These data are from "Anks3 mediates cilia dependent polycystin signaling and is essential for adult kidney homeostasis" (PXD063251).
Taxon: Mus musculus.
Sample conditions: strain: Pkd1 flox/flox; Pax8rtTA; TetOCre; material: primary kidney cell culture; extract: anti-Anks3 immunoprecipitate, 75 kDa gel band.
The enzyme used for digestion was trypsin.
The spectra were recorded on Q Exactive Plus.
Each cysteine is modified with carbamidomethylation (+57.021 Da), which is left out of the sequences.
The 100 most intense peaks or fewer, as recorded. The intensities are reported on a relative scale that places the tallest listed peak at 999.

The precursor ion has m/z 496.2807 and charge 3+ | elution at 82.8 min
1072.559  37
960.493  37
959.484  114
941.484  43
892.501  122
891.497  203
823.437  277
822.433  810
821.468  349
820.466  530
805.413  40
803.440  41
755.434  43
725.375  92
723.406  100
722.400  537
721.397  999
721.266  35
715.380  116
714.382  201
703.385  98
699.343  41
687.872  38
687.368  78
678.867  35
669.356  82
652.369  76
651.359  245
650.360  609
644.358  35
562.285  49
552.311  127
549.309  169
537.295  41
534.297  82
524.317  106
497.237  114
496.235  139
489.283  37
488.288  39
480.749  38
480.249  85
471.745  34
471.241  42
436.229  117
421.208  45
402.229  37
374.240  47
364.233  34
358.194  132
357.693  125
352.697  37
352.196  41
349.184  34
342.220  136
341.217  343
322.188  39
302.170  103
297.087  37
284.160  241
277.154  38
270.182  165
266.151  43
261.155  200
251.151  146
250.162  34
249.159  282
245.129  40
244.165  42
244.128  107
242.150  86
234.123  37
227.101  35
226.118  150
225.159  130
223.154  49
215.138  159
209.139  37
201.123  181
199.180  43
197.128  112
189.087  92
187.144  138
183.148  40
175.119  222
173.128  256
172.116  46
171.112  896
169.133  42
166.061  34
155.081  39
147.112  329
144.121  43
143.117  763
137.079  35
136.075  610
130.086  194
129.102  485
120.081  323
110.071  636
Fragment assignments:
* 147.112 = y1
* 261.155 = y2
* 374.240 = y3
* 537.295 = y4
* 725.375 = y6
* 822.433 = y7
* 959.484 = y8
* 480.249 = y8(2+)
* 1072.559 = y9
* 687.368 = y12(2+)
* 201.123 = b2
* 302.170 = b3
* 129.102 = y1-18
* 130.086 = y1-17
* 244.128 = y2-17
* 805.413 = y7-17
* 941.484 = y8-18
* 471.241 = y8-18(2+)
* 678.867 = y12-17(2+)
* 284.160 = b3-18
* 173.128 = a2
* 364.233 = int. ILH
* 562.285 = int. PSTYL
* 110.071 = immonium H
* 136.075 = immonium Y
* 137.079 = immonium Y iso1
* 245.129 = y2-17 iso1
* 471.745 = y8-18(2+) iso1
* 480.749 = y8(2+) iso1
* 687.872 = y12(2+) iso1
* 823.437 = y7 iso1
* 960.493 = y8 iso1
Suggested sequence: ISTILHPSTYLNK
Confidence in the match: secure
Modified residues: none
Organism: Mus musculus
Measured neutral mass: 1485.820 Da
Residues whose order the peaks leave open: S8-T9
Likely also present: VAVATINFR, charge 2, m/z 495.79; its peaks: b2 171.112, y1 175.119, b3 270.182, y2 322.188, b4 341.217, y3 436.229, y4 549.309, y5 650.360, y6 721.397, y7 820.466, y8 891.497